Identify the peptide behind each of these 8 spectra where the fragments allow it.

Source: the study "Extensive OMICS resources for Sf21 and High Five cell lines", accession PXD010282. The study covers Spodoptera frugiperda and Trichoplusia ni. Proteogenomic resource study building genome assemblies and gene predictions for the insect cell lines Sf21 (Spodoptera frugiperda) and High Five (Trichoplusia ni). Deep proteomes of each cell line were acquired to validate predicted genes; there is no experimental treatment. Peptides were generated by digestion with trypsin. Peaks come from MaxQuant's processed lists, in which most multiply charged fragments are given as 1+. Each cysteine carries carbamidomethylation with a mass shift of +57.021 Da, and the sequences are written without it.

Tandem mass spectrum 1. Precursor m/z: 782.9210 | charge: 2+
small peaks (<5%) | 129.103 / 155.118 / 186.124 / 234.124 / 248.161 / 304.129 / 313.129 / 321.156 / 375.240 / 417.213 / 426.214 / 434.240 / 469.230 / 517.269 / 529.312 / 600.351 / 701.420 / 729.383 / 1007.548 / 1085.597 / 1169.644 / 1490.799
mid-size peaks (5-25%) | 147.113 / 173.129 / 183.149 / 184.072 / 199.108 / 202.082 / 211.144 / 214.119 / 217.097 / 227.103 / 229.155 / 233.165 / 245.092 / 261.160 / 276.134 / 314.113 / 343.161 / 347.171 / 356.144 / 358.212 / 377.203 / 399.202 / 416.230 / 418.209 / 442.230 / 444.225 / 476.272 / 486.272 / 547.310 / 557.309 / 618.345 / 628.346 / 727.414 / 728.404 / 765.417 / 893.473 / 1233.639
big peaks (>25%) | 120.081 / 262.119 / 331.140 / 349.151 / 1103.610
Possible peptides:
1) FNSIPIFQAAVTEK	99%
Formula: C73H113N17O21
Observed mass: 1563.827 Da
Order not fixed by the main ion series: F1-N2, P5-I6, F7-Q8, T12-E13
Annotated peaks:
b3-H2O: 331.140
b2: 262.119
immonium F: 120.081
y10: 1103.610
b3: 349.151
internal-PIFQAA: 628.346
internal-IP-CO: 183.149
internal-IF: 261.160
internal-IF-CO: 233.165
y8: 893.473
internal-IP: 211.144
internal-PIFQA: 557.309
internal-PIFQ: 486.272
b2-NH3: 245.092
y6: 618.345
y3: 377.203
y5: 547.310
internal-PIF: 358.212
internal-FQAA: 418.209
y4: 476.272
internal-NS-H2O: 184.072
y1: 147.113
internal-NS: 202.082
internal-FQ: 276.134
internal-FQA: 347.171
b4-H2O: 444.225
y7-NH3: 729.383
a2: 234.124
y1-H2O: 129.103
a3: 321.156
y10-H2O: 1085.597

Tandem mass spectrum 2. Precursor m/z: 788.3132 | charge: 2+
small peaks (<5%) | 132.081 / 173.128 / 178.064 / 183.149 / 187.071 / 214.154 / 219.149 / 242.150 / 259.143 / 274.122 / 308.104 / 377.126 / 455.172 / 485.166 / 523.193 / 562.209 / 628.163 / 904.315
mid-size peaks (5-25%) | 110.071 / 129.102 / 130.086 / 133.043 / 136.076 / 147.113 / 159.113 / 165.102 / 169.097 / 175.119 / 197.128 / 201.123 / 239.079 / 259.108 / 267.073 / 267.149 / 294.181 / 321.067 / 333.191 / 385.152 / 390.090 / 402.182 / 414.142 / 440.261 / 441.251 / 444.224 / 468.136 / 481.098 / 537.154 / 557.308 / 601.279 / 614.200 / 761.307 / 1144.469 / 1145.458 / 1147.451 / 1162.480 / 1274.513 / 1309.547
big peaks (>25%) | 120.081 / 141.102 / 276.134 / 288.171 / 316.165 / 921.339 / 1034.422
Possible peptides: unassigned
Observed mass: 1574.612 Da

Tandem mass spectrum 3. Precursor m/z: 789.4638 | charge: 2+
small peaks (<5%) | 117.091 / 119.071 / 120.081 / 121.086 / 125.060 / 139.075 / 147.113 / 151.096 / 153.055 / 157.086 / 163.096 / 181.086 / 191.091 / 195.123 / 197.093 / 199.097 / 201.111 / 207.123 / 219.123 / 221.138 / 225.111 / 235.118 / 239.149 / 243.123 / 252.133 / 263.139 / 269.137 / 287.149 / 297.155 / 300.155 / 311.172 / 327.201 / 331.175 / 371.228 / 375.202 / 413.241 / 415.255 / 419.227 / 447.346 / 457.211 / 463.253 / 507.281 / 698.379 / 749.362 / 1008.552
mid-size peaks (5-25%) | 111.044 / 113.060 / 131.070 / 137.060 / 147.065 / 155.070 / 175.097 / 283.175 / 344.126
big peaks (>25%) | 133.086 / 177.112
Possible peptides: unknown
Observed mass: 1576.913 Da

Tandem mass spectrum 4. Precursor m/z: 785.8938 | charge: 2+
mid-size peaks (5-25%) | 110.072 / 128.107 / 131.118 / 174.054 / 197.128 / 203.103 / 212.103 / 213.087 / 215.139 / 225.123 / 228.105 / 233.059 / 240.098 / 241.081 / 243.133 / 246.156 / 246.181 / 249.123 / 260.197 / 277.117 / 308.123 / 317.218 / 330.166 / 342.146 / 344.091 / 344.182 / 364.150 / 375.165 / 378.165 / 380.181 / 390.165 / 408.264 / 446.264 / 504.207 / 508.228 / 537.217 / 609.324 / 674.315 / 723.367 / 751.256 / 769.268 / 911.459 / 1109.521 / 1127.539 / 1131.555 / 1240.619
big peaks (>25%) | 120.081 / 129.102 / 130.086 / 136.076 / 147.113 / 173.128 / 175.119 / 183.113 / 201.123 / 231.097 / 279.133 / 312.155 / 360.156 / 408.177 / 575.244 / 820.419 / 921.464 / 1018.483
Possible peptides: no peptide assigned
Observed mass: 1569.773 Da

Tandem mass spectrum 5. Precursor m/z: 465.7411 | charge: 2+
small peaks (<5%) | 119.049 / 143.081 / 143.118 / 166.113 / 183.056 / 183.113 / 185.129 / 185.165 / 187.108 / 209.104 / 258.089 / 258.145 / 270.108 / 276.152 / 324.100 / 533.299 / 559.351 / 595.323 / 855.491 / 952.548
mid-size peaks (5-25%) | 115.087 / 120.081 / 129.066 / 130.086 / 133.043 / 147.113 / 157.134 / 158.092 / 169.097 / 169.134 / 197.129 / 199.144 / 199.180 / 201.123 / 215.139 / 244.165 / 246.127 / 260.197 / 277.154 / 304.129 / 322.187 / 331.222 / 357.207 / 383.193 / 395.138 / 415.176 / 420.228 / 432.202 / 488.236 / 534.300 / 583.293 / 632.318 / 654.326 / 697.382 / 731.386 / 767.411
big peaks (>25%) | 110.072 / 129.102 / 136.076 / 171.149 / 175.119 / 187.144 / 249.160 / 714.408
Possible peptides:
1) YLAYCIK	95%
Formula: C44H67N9O11S
Observed mass: 929.468 Da
Order not fixed by the main ion series: none
Annotated peaks:
immonium Y: 136.076
a2: 249.160
y1-H2O: 129.102
y1: 147.113
y5: 654.326
internal-AYC: 395.138
y1-NH3: 130.086
immonium C(cam): 133.043
y2: 260.197
y3: 420.228
y4: 583.293
b2: 277.154
y6: 767.411

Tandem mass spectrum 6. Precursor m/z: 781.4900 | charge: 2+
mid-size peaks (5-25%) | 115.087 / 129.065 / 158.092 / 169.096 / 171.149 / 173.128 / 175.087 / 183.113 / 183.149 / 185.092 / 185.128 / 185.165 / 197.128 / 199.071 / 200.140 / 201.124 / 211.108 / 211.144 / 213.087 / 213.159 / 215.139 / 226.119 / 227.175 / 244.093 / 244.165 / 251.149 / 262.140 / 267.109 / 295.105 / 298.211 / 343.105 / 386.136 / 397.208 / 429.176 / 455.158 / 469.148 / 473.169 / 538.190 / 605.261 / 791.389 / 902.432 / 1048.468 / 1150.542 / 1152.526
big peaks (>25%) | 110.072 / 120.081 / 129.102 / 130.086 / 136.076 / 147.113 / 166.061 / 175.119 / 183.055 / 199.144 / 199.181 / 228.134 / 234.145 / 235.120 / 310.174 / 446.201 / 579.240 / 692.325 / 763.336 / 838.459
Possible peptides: unknown
Observed mass: 1560.965 Da

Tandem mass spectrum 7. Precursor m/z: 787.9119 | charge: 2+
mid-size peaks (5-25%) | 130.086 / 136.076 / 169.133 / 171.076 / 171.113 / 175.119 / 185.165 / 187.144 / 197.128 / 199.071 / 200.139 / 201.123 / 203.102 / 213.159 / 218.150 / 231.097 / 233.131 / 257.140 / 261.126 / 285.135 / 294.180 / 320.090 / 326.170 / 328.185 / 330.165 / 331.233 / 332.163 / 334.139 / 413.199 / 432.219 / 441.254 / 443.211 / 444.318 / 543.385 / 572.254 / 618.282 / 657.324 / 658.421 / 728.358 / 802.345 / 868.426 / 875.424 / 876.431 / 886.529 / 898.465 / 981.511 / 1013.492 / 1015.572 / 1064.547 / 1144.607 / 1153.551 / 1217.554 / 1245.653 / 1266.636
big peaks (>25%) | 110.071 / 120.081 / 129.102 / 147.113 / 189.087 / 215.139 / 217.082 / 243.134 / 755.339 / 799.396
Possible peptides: unknown
Observed mass: 1573.809 Da

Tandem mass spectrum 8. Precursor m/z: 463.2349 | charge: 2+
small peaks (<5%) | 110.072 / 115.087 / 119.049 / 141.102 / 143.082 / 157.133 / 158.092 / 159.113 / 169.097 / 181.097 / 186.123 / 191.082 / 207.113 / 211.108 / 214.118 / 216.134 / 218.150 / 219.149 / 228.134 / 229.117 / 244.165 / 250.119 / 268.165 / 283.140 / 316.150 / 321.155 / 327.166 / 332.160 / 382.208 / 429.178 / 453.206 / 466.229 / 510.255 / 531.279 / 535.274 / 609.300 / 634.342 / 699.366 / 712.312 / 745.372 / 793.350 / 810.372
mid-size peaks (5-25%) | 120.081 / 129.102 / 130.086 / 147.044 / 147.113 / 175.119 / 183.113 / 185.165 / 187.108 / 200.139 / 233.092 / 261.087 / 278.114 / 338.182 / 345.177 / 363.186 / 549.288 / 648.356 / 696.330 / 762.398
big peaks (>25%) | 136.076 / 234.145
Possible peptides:
1) YNVSVESK	95%
Formula: C40H64N10O15
Observed mass: 924.455 Da
Order not fixed by the main ion series: S4-V5
Annotated peaks:
immonium Y: 136.076
y2: 234.145
b2: 278.114
y5: 549.288
y3-H2O: 345.177
y1-H2O: 129.102
y6: 648.356
y1: 147.113
y3: 363.186
b2-NH3: 261.087
y7: 762.398
internal-VS: 187.108
y1-NH3: 130.086
y2-H2O: 216.134
y7-NH3: 745.372
internal-VS-CO: 159.113
a2: 250.119
internal-NV: 214.118
internal-SVE: 316.150
internal-NV-CO: 186.123
internal-VE-H2O: 211.108
internal-VE: 229.117
internal-VS-H2O: 169.097
y5-H2O: 531.279